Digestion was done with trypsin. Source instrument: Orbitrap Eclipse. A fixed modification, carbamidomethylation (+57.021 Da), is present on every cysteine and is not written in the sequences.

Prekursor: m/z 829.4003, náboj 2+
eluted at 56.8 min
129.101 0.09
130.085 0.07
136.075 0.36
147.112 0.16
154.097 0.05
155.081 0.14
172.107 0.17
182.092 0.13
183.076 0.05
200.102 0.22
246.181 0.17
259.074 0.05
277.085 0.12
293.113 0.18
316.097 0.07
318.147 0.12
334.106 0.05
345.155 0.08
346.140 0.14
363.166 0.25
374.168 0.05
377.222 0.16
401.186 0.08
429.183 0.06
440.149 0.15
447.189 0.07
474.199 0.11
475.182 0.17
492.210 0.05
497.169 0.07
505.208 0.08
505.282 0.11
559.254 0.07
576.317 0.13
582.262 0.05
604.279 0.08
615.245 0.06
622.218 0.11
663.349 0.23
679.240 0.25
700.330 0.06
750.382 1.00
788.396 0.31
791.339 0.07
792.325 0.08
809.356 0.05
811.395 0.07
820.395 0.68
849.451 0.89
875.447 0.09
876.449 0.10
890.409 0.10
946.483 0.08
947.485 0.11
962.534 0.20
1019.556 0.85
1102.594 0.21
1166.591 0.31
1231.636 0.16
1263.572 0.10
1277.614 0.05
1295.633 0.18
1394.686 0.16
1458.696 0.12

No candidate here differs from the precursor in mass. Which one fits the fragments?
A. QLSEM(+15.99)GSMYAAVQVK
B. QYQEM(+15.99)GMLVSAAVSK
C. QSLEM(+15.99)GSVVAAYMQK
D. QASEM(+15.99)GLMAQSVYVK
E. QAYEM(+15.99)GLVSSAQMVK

QAYEM(+15.99)GLVSSAQMVK (E). Counting the matched b and y ions gives 2 for A, 2 for B, 1 for C, 4 for D and 17 for E.

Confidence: 0.99
Identified fragments: 129.10 -> y1-H2O, 130.09 -> y1-NH3, 136.08 -> imm Y, 147.11 -> y1, 172.11 -> a2, 182.09 -> b2-H2O, 183.08 -> b2-NH3, 200.10 -> b2, 246.18 -> y2, 259.07 -> internal-EM(+15.99)-H2O, 277.09 -> internal-EM(+15.99), 293.11 -> internal-YE, 316.10 -> internal-EM(+15.99)G-H2O, 318.15 -> internal-M(+15.99)GL, 334.11 -> internal-EM(+15.99)G, 345.16 -> b3-H2O, 346.14 -> b3-NH3, 363.17 -> b3, 374.17 -> internal-SSAQ, 377.22 -> y3, 440.15 -> internal-YEM(+15.99), 447.19 -> internal-EM(+15.99)GL, 474.20 -> b4-H2O, 475.18 -> b4-NH3, 492.21 -> b4, 497.17 -> internal-YEM(+15.99)G, 505.28 -> y4, 576.32 -> y5, 622.22 -> b5-NH3, 663.35 -> y6, 679.24 -> b6-NH3, 750.38 -> y7, 791.34 -> b7-H2O, 792.33 -> b7-NH3, 809.36 -> b7, 820.40 -> parent-H2O++, 849.45 -> y8, 890.41 -> b8-H2O, 962.53 -> y9, 1019.56 -> y10, 1102.59 -> y11-CH4SO, 1166.59 -> y11, 1231.64 -> y12-CH4SO, 1263.57 -> b12-H2O, 1277.61 -> y12-H2O, 1295.63 -> y12, 1458.70 -> y13